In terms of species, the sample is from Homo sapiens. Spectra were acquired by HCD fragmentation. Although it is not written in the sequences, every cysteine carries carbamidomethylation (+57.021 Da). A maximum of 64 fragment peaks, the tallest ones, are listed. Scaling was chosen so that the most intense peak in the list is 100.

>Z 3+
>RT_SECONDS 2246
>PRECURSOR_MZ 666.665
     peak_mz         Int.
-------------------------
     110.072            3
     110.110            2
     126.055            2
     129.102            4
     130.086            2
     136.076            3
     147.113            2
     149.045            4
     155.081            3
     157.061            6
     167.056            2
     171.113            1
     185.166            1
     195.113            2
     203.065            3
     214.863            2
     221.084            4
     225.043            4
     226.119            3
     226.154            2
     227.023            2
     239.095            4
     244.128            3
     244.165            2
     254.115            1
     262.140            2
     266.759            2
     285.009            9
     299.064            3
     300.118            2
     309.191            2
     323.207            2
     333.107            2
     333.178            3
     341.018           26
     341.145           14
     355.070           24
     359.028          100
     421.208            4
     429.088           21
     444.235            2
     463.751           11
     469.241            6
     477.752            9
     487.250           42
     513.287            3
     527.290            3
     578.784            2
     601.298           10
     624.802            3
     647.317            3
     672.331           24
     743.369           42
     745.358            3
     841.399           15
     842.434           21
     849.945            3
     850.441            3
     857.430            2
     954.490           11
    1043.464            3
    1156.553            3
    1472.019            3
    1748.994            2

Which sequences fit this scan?
SDPPPKYEEIVAANPGADK
Assignment confidence: very strong
Competing matches: none close

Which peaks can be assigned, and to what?
y1-H2O 129.102
y1-NH3 130.086
immonium Y 136.076
y1 147.113
b2 203.065
internal-PGA 226.119
y5 2+ 244.128
y2 262.140
b3 300.118
internal-PPK 323.207
y3 333.178
internal-PGAD 341.145
internal-KYE 421.208
y5-H2O 469.241
y5 487.250
b10 2+ 578.784
y6 601.298
y7 672.331
y8 743.369
y9 842.434
y16 2+ 849.945
y16 2+ isotope 850.441
b9 1043.464
b10 1156.553

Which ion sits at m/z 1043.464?
m/z 1043.464 represents b9, namely the first 9 residues (SDPPPKYEE), charge 1+.

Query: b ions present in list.
b2, b3, b9 and b10.

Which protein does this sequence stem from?
Transmembrane gamma-carboxyglutamic acid protein 3 (PRRG3, Q9BZD7), residues 213 to 231.

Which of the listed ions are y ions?
y1, y2, y3, y5, y6, y7, y8, y9 and y16.